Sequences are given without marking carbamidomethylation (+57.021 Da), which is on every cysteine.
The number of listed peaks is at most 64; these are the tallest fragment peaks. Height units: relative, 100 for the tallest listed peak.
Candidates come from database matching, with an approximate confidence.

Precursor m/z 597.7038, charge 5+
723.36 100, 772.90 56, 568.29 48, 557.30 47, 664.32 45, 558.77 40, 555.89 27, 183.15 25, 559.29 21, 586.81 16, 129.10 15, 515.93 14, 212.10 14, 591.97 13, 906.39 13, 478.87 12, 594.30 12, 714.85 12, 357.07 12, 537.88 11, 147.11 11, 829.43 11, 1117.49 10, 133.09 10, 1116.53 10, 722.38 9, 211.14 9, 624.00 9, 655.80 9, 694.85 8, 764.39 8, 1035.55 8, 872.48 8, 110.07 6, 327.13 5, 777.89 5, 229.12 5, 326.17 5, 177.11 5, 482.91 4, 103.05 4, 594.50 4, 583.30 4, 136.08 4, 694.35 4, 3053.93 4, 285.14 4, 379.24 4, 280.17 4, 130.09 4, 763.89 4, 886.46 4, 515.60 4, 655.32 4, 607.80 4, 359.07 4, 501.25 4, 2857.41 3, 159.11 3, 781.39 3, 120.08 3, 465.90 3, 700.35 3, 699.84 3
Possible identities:
* PLDSTSRIMDPNIVGSEHYDVARGVQK | 99%
Modifications: none | Explained intensity: 59% | Species: Homo sapiens | Precursor neutral mass: 2983.483 Da | Order not fixed by the main ion series: P1-L2, S4-M9, S16-E17, V21-Q26
Peaks accounted for:
  110.07 immonium H
  129.10 y1-H2O
  130.09 y1-NH3
  136.08 immonium Y
  147.11 y1
  183.15 a2
  211.14 b2
  212.10 internal-PN
  229.12 internal-LD
  326.17 b3
  327.13 internal-DPN
  379.24 y7(2+)
  501.25 b9(2+)
  515.60 y14(3+)
  558.77 b10(2+)
  586.81 y10(2+)
  594.30 prec-NH3(5+)
  594.50 prec-NH3(5+) isotope
  655.32 b12-H2O(2+)
  655.80 b12-NH3(2+)
  664.32 b12(2+)
  694.85 y12(2+)
  714.85 y13-NH3(2+)
  723.36 y13(2+)
  763.89 y14-H2O(2+)
  764.39 y14-NH3(2+)
  772.90 y14(2+)
  829.43 y15(2+)
  872.48 y8
  886.46 y16(2+)
  1035.55 y9
  1116.53 b10

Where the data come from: Material from Homo sapiens was analysed. Experimental condition: material: colorectal tissue, microdissected cells (FFPE); clinical group: normal mucosa. Fragmented by HCD.